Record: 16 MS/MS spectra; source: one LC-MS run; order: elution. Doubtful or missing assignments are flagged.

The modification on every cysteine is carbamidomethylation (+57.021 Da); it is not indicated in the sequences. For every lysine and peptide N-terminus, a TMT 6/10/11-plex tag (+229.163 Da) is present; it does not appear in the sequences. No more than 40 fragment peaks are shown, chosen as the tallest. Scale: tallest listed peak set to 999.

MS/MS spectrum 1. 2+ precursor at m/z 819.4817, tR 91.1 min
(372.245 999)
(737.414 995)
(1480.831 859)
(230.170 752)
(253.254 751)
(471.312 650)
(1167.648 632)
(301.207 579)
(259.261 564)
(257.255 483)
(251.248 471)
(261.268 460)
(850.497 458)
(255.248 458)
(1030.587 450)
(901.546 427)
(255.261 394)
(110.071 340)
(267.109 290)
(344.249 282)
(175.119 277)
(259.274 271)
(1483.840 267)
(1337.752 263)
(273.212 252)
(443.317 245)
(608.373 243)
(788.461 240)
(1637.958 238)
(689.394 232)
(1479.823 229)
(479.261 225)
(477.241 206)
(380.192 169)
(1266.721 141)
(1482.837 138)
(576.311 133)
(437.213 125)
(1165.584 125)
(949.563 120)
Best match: AAVHEIVLVGGSTR
Chance of being right: 99%
Monoisotopic mass: 1636.9463 Da; Bonds covered: 10 of 13
Ion assignments:
| m/z | ion |
|---|---|
| 175.119 | y1 +R |
| 477.241 | y5 |
| 576.311 | y6 +V |
| 689.394 | y7 +L |
| 788.461 | y8 +V |
| 901.546 | y9 +I |
| 1030.587 | y10 +E |
| 1167.648 | y11 +H |
| 1266.721 | y12 +V |
| 1337.752 | y13 +A |
| 301.207 | b1 +A |
| 372.245 | b2 +A |
| 471.312 | b3 +V |
| 608.373 | b4 +H |
| 737.414 | b5 +E |
| 850.497 | b6 +I |
| 949.563 | b7 +V |
| 273.212 | a1 |
| 344.249 | a2 |
| 443.317 | a3 |
| 1637.958 | p |
| 267.109 | int. HE |
| 380.192 | int. HEI |
| 437.213 | int. AVHE |
| 479.261 | int. VHEI |
| 110.071 | imm H |
| 230.170 | cleaved tag |

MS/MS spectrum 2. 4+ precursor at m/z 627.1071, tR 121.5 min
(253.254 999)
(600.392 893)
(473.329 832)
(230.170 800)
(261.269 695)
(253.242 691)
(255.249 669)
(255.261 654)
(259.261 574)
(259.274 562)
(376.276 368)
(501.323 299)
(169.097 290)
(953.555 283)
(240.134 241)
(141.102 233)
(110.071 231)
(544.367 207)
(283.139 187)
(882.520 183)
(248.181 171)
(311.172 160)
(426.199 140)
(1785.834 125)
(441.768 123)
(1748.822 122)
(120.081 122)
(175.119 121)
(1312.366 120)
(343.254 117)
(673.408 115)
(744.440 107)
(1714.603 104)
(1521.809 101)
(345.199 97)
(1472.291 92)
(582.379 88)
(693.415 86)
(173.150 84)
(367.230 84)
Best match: LASVPAGGAVAAAPAAADAAEAPK
Chance of being right: 90%
Monoisotopic mass: 2504.4004 Da; Bonds covered: 10 of 23; From protein: Large ribosomal subunit protein P2 (p2, B6ZCB1)
Ion assignments:
| m/z | ion |
|---|---|
| 376.276 | y1 +K |
| 473.329 | y2 +P |
| 544.367 | y3 +A |
| 673.408 | y4 +E |
| 744.440 | y5 +A |
| 343.254 | b1 +L |
| 501.323 | b3 +AS |
| 600.392 | b4 +V |
| 882.520 | b8 |
| 953.555 | b9 +A |
| 582.379 | b4-H2O |
| 240.134 | int. AAP |
| 283.139 | int. PAGG |
| 311.172 | int. AAAP |
| 426.199 | int. PAAAD |
| 230.170 | cleaved tag |

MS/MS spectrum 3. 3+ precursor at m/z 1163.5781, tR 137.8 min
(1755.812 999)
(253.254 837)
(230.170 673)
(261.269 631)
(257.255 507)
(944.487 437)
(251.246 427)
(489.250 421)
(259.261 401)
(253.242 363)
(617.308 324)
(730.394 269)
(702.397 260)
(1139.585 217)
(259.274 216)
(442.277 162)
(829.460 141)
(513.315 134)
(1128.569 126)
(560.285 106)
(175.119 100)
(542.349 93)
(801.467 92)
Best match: SGDAGIVDM(ox)TPSKPMCVESFQTYAPLGR
Chance of being right: 80%
Not ruled out: SGDAGIVDMTPSKPM(ox)CVESFQTYAPLGR (5%)
Too few site-determining ions to place the modification firmly.
From protein: Elongation factor 1-alpha (EF1-alpha, Q6BD10)
Ion assignments (best match):
| m/z | ion |
|---|---|
| 175.119 | y1 +R |
| 442.277 | y4 +PLG |
| 513.315 | y5 +A |
| 1139.585 | y10 |
| 1755.812 | y15 |
| 489.250 | b3 +SGD |
| 560.285 | b4 +A |
| 617.308 | b5 +G |
| 730.394 | b6 +I |
| 829.460 | b7 +V |
| 944.487 | b8 +D |
| 1128.569 | b10-CH4SO |
| 702.397 | a6 |
| 801.467 | a7 |
| 542.349 | int. PSK |
| 230.170 | cleaved tag |

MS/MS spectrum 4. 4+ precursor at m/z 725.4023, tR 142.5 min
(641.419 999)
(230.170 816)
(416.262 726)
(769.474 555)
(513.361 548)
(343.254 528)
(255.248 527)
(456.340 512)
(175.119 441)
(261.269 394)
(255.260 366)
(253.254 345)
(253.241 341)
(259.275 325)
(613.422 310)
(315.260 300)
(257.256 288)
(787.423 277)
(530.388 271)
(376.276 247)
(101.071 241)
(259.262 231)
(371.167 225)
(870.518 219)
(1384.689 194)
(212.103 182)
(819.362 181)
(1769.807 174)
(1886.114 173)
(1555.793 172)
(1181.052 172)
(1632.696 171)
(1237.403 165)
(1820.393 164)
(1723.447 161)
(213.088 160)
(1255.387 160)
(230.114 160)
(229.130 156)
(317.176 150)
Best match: ILGQQTQTNLEETGRVLSIGDGIAR
Chance of being right: 90%
Monoisotopic mass: 2897.5773 Da; Bonds covered: 8 of 24; From protein: ATP synthase subunit alpha (MGAL_10B056553, A0A8B6CRC1)
Ion assignments:
| m/z | ion |
|---|---|
| 175.119 | y1 +R |
| 416.262 | y4 +GIA |
| 343.254 | b1 +I |
| 456.340 | b2 +L |
| 513.361 | b3 +G |
| 641.419 | b4 +Q |
| 769.474 | b5 +Q |
| 870.518 | b6 +T |
| 229.130 | y2-NH3 |
| 315.260 | a1 |
| 613.422 | a4 |
| 212.103 | int. QT-H2O |
| 230.114 | int. QT |
| 101.071 | imm Q |
| 230.170 | cleaved tag |

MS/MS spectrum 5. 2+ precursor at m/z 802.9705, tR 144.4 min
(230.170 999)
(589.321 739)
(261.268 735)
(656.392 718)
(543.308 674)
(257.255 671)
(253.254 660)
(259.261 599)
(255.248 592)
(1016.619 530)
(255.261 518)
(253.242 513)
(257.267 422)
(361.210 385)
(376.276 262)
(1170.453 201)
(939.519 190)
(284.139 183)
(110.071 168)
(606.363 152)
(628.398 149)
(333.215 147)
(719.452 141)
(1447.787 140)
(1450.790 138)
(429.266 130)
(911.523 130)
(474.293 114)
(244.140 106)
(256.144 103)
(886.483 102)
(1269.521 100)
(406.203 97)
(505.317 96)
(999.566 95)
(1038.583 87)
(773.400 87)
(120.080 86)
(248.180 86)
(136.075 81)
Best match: MIDPSLLTEK
Chance of being right: 99%
Monoisotopic mass: 1603.9261 Da; Bonds covered: 8 of 9
Ion assignments:
| m/z | ion |
|---|---|
| 376.276 | y1 +K |
| 505.317 | y2 +E |
| 606.363 | y3 +T |
| 719.452 | y4 +L |
| 1016.619 | y7 +PSL |
| 361.210 | b1 +M |
| 474.293 | b2 +I |
| 589.321 | b3 +D |
| 773.400 | b5 +PS |
| 886.483 | b6 +L |
| 999.566 | b7 +L |
| 333.215 | a1 |
| 230.170 | cleaved tag |
Probably mixed in: AQNLPWVVVGDENYGEGSSR, 3+, precursor 802.73. Ions: y4 406.203, b2 429.266, b3 543.308, b4 656.392, b6 939.519

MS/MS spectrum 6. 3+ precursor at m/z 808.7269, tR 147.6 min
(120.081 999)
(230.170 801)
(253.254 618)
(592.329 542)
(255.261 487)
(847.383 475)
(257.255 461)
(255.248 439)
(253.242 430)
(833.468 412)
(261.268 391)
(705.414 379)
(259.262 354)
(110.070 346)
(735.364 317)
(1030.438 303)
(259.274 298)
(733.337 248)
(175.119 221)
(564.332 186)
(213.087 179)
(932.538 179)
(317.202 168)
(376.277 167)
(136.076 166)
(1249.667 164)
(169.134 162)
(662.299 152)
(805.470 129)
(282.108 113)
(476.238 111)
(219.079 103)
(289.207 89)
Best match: SQFLQVFNNSPDETSYYR
Chance of being right: 90%
Monoisotopic mass: 2423.1596 Da; Bonds covered: 7 of 17; From protein: Protein transport protein SEC23 (MGAL_10B000911, A0A8B6BZ28)
Ion assignments:
| m/z | ion |
|---|---|
| 175.119 | y1 +R |
| 1030.438 | y8 |
| 317.202 | b1 +S |
| 592.329 | b3 +QF |
| 705.414 | b4 +L |
| 833.468 | b5 +Q |
| 932.538 | b6 +V |
| 289.207 | a1 |
| 564.332 | a3 |
| 120.081 | imm F |
| 136.076 | imm Y |
| 230.170 | cleaved tag |

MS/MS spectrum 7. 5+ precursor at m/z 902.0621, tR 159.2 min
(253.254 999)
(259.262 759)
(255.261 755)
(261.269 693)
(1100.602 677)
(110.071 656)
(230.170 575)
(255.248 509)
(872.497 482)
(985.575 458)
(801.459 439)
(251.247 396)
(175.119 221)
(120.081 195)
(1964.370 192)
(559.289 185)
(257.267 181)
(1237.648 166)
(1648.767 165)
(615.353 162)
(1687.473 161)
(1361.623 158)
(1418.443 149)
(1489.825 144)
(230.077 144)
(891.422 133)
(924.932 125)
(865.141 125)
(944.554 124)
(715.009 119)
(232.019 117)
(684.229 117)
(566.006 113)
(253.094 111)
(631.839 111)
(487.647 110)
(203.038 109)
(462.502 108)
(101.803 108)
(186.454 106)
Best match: DVDETKDWIDEKDFALNNDNFGHDLASVQALQR
Chance of being right: 90%
Monoisotopic mass: 4505.2708 Da; Bonds covered: 8 of 32; From protein: Spectrin alpha (MGAL_10B045158, A0A8B6D810)
Ion assignments:
| m/z | ion |
|---|---|
| 175.119 | y1 +R |
| 615.353 | y5 |
| 801.459 | y7 +SV |
| 872.497 | y8 +A |
| 985.575 | y9 +L |
| 1100.602 | y10 +D |
| 1237.648 | y11 +H |
| 559.289 | b3 +DVD |
| 110.071 | imm H |
| 120.081 | imm F |
| 230.170 | cleaved tag |

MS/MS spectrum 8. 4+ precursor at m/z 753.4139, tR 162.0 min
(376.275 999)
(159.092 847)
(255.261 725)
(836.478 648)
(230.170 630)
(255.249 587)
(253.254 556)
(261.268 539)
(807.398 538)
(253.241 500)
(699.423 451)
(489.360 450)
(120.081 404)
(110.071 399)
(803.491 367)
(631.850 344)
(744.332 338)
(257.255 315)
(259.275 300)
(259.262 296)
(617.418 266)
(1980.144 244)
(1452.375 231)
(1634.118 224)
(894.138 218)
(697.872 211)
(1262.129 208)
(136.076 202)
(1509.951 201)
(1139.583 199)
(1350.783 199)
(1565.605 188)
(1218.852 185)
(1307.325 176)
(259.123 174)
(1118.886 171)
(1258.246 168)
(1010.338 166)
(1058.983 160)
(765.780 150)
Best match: LQVEHPVTEMVTGTDLVEWQIK
Chance of being right: 90%
Monoisotopic mass: 3009.6251 Da; Bonds covered: 7 of 21; From protein: 3-methylcrotonyl-CoA carboxylase alpha subunit (MGAL_10B020298, A0A8B6HQN1)
Ion assignments:
| m/z | ion |
|---|---|
| 376.275 | y1 +K |
| 489.360 | y2 +I |
| 617.418 | y3 +Q |
| 803.491 | y4 +W |
| 699.423 | b4 |
| 836.478 | b5 +H |
| 631.850 | b9++ |
| 110.071 | imm H |
| 159.092 | imm W |
| 230.170 | cleaved tag |

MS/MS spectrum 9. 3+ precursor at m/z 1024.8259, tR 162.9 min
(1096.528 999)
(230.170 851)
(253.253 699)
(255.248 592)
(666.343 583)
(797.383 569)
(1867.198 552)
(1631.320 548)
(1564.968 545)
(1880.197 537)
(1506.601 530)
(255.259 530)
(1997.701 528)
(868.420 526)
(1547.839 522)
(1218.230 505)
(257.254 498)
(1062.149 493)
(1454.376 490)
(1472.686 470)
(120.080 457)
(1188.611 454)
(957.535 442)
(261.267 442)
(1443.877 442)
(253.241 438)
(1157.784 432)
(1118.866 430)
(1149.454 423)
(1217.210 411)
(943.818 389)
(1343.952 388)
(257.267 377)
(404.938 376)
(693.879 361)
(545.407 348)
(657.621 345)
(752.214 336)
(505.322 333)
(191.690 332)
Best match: LCYMALDFEQEM(ox)STAASSSSLEK
Chance of being right: 60%
Ion assignments:
| m/z | ion |
|---|---|
| 666.343 | b3 +LCY |
| 797.383 | b4 +M |
| 868.420 | b5 +A |
| 1096.528 | b7 +LD |
| 120.080 | imm F |
| 230.170 | cleaved tag |

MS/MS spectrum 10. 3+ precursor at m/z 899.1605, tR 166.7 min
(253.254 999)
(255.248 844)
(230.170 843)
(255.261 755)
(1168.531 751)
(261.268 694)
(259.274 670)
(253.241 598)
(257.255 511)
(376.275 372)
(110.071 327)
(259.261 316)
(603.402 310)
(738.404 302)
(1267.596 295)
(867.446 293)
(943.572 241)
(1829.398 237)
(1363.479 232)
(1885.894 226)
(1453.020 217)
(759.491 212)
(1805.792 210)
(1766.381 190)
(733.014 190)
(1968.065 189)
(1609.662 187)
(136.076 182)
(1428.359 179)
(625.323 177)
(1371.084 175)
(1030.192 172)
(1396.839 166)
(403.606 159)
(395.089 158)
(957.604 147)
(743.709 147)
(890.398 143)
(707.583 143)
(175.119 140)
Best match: YMTLEEGDVILTGTPSGVGGLK
Chance of being right: 90%
Monoisotopic mass: 2694.4556 Da; Bonds covered: 9 of 21; From protein: Oxaloacetate tautomerase FAHD1, mitochondrial (MGAL_10B071490, A0A8B6D5D2)
Ion assignments:
| m/z | ion |
|---|---|
| 376.275 | y1 +K |
| 603.402 | y4 +GGL |
| 759.491 | y6 +GV |
| 943.572 | y8 +PS |
| 625.323 | b3 +YMT |
| 738.404 | b4 +L |
| 867.446 | b5 +E |
| 1168.531 | b8 +EGD |
| 1267.596 | b9 +V |
| 136.076 | imm Y |
| 230.170 | cleaved tag |

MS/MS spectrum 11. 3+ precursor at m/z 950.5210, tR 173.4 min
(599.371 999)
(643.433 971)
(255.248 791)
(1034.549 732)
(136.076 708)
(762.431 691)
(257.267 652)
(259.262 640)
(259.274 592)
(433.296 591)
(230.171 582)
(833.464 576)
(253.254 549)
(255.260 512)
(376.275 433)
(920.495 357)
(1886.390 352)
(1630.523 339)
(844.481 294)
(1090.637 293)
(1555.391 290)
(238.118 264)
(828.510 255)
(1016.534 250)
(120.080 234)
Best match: AANLYASNPSAELLDYVNAPIGK
Chance of being right: 90%
Monoisotopic mass: 2848.5377 Da; Bonds covered: 10 of 22; From protein: Hydroxyacid-oxoacid transhydrogenase (MGAL_10B011767, A0A8B6DRB8)
Ion assignments:
| m/z | ion |
|---|---|
| 376.275 | y1 +K |
| 433.296 | y2 +G |
| 643.433 | y4 +PI |
| 828.510 | y6 +NA |
| 1090.637 | y8 +YV |
| 599.371 | b4 |
| 762.431 | b5 +Y |
| 833.464 | b6 +A |
| 920.495 | b7 +S |
| 1034.549 | b8 +N |
| 1016.534 | b8-H2O |
| 136.076 | imm Y |
| 230.171 | cleaved tag |

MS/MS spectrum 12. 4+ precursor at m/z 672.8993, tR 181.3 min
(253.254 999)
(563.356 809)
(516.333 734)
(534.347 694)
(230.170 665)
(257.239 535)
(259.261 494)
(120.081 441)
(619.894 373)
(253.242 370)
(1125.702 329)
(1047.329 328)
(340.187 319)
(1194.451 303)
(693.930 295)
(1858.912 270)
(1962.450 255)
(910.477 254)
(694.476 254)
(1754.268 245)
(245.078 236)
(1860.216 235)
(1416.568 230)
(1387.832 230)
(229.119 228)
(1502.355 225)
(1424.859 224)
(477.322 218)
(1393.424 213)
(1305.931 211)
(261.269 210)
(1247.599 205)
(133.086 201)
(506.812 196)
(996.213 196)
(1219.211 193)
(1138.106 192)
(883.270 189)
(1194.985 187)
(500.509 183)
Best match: EKQPAIIFIDELDAIGTK
Chance of being right: 90%
Monoisotopic mass: 2687.5718 Da; Bonds covered: 5 of 17; From protein: 26S proteasome regulatory subunit T5 (MGAL_10B045249, A0A8B6BI87)
Ion assignments:
| m/z | ion |
|---|---|
| 477.322 | y2 +TK |
| 534.347 | y3 +G |
| 506.812 | b5++ |
| 1125.702 | b6 +I |
| 563.356 | b6++ |
| 619.894 | b7++ +I |
| 516.333 | y3-H2O |
| 120.081 | imm F |
| 230.170 | cleaved tag |

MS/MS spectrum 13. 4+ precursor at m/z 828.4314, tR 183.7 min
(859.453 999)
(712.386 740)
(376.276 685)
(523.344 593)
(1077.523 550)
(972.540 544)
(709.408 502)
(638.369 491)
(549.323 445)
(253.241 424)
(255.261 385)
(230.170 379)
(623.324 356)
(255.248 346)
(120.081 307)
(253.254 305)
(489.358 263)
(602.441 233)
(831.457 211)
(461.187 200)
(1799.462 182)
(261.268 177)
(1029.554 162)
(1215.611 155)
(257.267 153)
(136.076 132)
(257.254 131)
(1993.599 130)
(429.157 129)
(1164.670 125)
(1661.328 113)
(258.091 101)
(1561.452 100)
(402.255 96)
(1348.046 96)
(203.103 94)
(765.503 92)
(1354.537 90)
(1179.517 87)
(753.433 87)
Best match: YTEPIEDVPCGNICGLVGVDQYLIK
Chance of being right: 90%
Monoisotopic mass: 3309.7031 Da; Bonds covered: 7 of 24; From protein: Elongation factor 2 (MGAL_10B026869, A0A8B6EYD8)
Ion assignments:
| m/z | ion |
|---|---|
| 376.276 | y1 +K |
| 489.358 | y2 +I |
| 602.441 | y3 +L |
| 765.503 | y4 +Y |
| 1164.670 | y8 |
| 623.324 | b3 +YTE |
| 1077.523 | b7 |
| 136.076 | imm Y |
| 230.170 | cleaved tag |

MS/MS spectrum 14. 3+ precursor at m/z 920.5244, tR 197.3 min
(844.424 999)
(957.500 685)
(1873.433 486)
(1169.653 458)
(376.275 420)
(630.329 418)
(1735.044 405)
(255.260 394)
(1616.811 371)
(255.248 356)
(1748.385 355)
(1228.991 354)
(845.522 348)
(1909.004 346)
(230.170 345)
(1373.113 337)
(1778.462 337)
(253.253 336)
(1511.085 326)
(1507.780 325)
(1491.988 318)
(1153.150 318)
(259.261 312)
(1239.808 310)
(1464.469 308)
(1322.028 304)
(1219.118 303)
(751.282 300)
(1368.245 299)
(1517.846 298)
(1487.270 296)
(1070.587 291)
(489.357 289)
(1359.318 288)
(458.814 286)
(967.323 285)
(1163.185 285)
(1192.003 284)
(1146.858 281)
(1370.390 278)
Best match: EVGDVDILVNNAGILYGGELLK
Chance of being right: 90%
Monoisotopic mass: 2758.5522 Da; Bonds covered: 8 of 21
Ion assignments:
| m/z | ion |
|---|---|
| 376.275 | y1 +K |
| 489.357 | y2 +L |
| 845.522 | y6 |
| 630.329 | b4 |
| 844.424 | b6 +VD |
| 957.500 | b7 +I |
| 1070.587 | b8 +L |
| 1169.653 | b9 +V |
| 1507.780 | b13-H2O |
| 230.170 | cleaved tag |

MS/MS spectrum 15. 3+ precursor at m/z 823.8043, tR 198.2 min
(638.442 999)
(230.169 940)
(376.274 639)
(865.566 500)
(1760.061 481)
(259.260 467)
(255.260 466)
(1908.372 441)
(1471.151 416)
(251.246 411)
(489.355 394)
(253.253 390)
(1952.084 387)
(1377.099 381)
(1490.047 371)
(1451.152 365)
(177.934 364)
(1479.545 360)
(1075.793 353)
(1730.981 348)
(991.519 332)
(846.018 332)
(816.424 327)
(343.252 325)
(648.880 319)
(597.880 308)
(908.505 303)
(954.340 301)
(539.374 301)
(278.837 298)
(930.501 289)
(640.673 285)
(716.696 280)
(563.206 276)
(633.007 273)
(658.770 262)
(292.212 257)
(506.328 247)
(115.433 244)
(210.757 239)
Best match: LPVVIGGLLDVDCGEDVIK
Chance of being right: 90%
Monoisotopic mass: 2468.3966 Da; Bonds covered: 6 of 18; From protein: Clathrin heavy chain (MGAL_10B026917, A0A8B6GYC9)
Ion assignments:
| m/z | ion |
|---|---|
| 376.274 | y1 +K |
| 489.355 | y2 +I |
| 343.252 | b1 +L |
| 539.374 | b3 +PV |
| 638.442 | b4 +V |
| 865.566 | b7 +IGG |
| 230.169 | cleaved tag |

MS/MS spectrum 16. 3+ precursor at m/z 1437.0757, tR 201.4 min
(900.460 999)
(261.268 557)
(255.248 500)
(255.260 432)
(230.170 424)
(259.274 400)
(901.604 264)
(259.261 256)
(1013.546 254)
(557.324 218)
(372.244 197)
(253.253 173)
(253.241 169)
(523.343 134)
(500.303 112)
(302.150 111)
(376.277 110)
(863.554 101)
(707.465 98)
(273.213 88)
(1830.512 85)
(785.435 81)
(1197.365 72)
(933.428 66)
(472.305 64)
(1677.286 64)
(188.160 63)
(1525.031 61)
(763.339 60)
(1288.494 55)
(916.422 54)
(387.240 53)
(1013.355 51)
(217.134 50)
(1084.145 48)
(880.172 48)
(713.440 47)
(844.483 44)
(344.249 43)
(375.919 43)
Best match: AAQGIDDIPFGITSNTDIFKEYEMESDGVALFK
Chance of being right: 90%
Monoisotopic mass: 4308.2120 Da; Bonds covered: 10 of 32
Ion assignments:
| m/z | ion |
|---|---|
| 376.277 | y1 +K |
| 523.343 | y2 +F |
| 707.465 | y4 +AL |
| 863.554 | y6 +GV |
| 372.244 | b2 +AA |
| 500.303 | b3 +Q |
| 557.324 | b4 +G |
| 785.435 | b6 +ID |
| 900.460 | b7 +D |
| 1013.546 | b8 +I |
| 273.213 | a1 |
| 344.249 | a2 |
| 472.305 | a3 |
| 302.150 | int. PFG |
| 230.170 | cleaved tag |

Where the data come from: The sample originates from Mytilus galloprovincialis. Conditions of this sample: material: oocytes; multiplexed conditions: seawater control, DMSO 1.5 M, ethylene glycol 1.5 M, each cryoprotectant with flash freezing or monitored slow freezing; fraction: 5. enzyme=trypsin. The measurements were made on LTQ Orbitrap Elite.